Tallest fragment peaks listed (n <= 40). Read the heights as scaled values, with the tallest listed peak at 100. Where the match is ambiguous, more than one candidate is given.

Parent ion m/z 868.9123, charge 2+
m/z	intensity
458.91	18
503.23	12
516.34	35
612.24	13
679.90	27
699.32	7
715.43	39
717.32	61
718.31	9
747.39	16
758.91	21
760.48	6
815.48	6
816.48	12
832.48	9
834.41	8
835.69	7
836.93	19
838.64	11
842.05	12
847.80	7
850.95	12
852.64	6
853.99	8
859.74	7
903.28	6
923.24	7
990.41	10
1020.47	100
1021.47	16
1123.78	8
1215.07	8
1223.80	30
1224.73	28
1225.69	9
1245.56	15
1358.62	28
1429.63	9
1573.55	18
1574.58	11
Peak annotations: 717.32 [y7]; 903.28 [y9 +GE]; 990.41 [y10 +S]; 503.23 [b3 +[TMT6plex]-TGD]; 747.39 [b5 +PF]; 834.41 [b6 +S]; 1020.47 [b8 +GE]; 1245.56 [b10 +PQ]; 1358.62 [b11 +I]; 1429.63 [b12 +A]; 699.32 [y7-H2O]; 816.48 [b6-H2O]; 859.74 [precursor-H2O²⁺]; 718.31 [y7 isotope]; 1021.47 [b8 isotope]
Putative IDs:
1. [TMT6plex]-TGDPFSGEPQIASDS, 99%
PTMs: a TMT 6/10/11-plex tag on the N-terminus
Formula: C71[13C]4H114N17[15N]O29
Precursor mass error: -0.2 ppm
Explained intensity: 46%
Cleavages seen: 7 of 14
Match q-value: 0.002
Protein match: tRNA (guanine(37)-N(1))-methyltransferase (Trmt5, Q9D0C4)

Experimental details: Organism of origin: Mus musculus. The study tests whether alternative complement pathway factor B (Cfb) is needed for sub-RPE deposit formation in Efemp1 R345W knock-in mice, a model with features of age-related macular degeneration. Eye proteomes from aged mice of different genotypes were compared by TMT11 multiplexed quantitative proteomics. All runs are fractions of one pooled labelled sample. Enzymatic digestion was performed using trypsin. Setup: Orbitrap Fusion Lumos, CID. MS2 resolution: low (0.5 m/z tolerance).